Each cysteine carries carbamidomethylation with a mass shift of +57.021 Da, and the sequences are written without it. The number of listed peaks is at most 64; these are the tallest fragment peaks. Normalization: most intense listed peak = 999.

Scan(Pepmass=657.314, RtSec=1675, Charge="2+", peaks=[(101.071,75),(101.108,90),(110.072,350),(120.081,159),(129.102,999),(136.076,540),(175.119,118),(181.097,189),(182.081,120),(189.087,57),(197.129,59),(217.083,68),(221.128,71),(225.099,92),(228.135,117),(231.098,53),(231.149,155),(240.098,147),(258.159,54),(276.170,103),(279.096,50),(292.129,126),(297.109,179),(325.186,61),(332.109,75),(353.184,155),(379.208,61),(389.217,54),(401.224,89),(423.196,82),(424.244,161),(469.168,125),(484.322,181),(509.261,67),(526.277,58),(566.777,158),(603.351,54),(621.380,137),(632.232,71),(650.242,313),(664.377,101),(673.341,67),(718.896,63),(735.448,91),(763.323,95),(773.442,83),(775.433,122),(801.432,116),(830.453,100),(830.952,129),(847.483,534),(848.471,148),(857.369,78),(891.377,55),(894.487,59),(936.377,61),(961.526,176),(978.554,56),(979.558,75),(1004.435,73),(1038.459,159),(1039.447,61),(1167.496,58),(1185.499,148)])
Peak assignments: 101.07 (imm Q) | 101.11 (a1) | 110.07 (imm H) | 120.08 (imm F) | 136.08 (imm Y) | 182.08 (y1) | 258.16 (b2-H2O) | 276.17 (b2) | 279.10 (y2-H2O) | 297.11 (y2) | 332.11 (SED internal) | 379.21 (QIH internal) | 389.22 (FQI internal) | 401.22 (b6^2) | 469.17 (HSED internal) | 509.26 (b8^2) | 526.28 (FQIH internal) | 566.78 (b9^2) | 632.23 (y5-H2O) | 650.24 (y5) | 664.38 (b5) | 763.32 (y6) | 773.44 (a6) | 801.43 (b6) | 891.38 (y7) | 1038.46 (y8) | 1167.50 (y9-H2O) | 1185.50 (y9)
Proposed sequence: KFFQIHSEDY, high, 99%
Mods: none
Chemical formula: C62H84N14O18
Explained intensity: 42%
Backbone bonds with an ion: 8 of 9
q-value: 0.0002
Taxon: Anaerostipes caccae
Precursor neutral mass: 1312.613 Da
Residues whose order the peaks leave open: S7-E8

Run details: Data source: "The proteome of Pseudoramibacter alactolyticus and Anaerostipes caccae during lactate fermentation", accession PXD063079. Organisms in this study: Anaerostipes caccae and Pseudoramibacter alactolyticus. Conditions of this sample: material: cells; time: mid-exponential phase. Protease: trypsin. Spectra were acquired by HCD fragmentation; the instrument was Q Exactive.